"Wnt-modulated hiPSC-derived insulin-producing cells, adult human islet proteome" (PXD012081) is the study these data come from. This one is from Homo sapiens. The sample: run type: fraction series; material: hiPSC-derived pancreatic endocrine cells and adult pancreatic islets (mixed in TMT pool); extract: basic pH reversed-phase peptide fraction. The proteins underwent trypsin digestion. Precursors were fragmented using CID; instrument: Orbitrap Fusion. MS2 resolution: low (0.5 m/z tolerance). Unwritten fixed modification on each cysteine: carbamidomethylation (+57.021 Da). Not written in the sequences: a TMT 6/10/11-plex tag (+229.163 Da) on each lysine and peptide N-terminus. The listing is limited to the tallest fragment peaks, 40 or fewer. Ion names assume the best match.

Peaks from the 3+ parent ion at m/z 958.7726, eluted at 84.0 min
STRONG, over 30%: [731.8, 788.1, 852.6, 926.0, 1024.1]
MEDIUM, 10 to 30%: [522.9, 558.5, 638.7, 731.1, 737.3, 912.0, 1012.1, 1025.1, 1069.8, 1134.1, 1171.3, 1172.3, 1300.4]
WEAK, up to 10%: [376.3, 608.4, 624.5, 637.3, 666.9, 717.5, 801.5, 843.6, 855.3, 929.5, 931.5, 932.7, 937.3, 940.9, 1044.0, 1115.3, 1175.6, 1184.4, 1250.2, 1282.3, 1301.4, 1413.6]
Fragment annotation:
mz,ion
376.3,y1
608.4,y3
737.3,y4
1024.1,y7
1171.3,y8
1300.4,y9
1413.6,y10
637.3,b5
929.5,b7
522.9,b8²⁺
1115.3,b9
558.5,b9²⁺
638.7,b10²⁺
666.9,b11²⁺
731.1,b12²⁺
788.1,b13²⁺
852.6,b14²⁺
926.0,b15²⁺
1012.1,b17²⁺
1069.8,b18²⁺
1134.1,b19²⁺
1184.4,b20²⁺
1250.2,b21²⁺
1282.3,y9-H2O
1025.1,y7 isotope
1172.3,y8 isotope
1301.4,y9 isotope
Peptide call: GGGVHYEDACGELEFGDDETMK 0.99
Modifications: only the fixed ones
Cleavages seen: 15 of 21